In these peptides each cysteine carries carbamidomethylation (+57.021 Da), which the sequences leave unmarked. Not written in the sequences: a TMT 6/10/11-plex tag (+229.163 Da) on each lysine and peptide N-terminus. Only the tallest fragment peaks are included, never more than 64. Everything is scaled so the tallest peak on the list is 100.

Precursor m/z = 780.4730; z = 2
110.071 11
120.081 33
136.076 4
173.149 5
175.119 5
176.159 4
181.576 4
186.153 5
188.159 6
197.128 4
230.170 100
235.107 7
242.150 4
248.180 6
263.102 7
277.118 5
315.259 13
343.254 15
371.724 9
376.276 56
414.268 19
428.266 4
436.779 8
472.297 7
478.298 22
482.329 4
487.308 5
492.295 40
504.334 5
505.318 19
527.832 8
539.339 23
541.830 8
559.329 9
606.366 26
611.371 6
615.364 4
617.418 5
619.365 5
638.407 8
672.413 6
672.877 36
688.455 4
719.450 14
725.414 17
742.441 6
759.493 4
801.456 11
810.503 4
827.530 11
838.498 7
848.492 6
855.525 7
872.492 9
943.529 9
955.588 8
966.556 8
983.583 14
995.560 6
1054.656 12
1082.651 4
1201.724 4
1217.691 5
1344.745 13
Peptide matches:
  ISELEAALQK (confidence 0.98)
Modifications: only the fixed ones
Elemental formula: C64[13C]8H124N14[15N]2O21
Precursor mass error: -1.4 ppm
Share of listed intensity explained: 34%
Source protein: Protein Hook homolog 1 (Hook1, Q8BIL5)
Taxon: Mus musculus
Order not fixed by the main ion series: S2-E3
Peak identities: 230.17 -> intact tag; 315.26 -> a(1); 343.25 -> b(1); 376.28 -> y(1); 487.31 -> y(2)-NH3; 504.33 -> y(2); 559.33 -> b(3); 617.42 -> y(3); 672.41 -> b(4); 688.46 -> y(4); 759.49 -> y(5); 801.46 -> b(5); 872.49 -> b(6); 943.53 -> b(7); 1217.69 -> y(9)
Probable co-eluting peptide: IRENIQVFDFELTEK (3+, m/z 780.44): 505.32 -> y(2); 606.37 -> y(3); 719.45 -> y(4); 742.44 -> b(4); 848.49 -> y(5); 855.53 -> b(5); 983.58 -> b(6); 995.56 -> y(6); 1082.65 -> b(7); 1344.75 -> b(9)

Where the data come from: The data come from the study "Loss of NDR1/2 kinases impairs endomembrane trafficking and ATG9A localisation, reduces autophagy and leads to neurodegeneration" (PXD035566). Origin (species): Mus musculus. The sample: strain: C57BL/6J background; material: hippocampus; time: postnatal day 20; extract: total proteome (phospho-enrichment flow-through), high-pH reversed-phase fraction; tmt mix: 5 control and 5 Ndr1/2 double knockout hippocampi; fraction: high-pH fraction 4. Digestion enzyme: trypsin. Acquisition: HCD on Orbitrap Eclipse.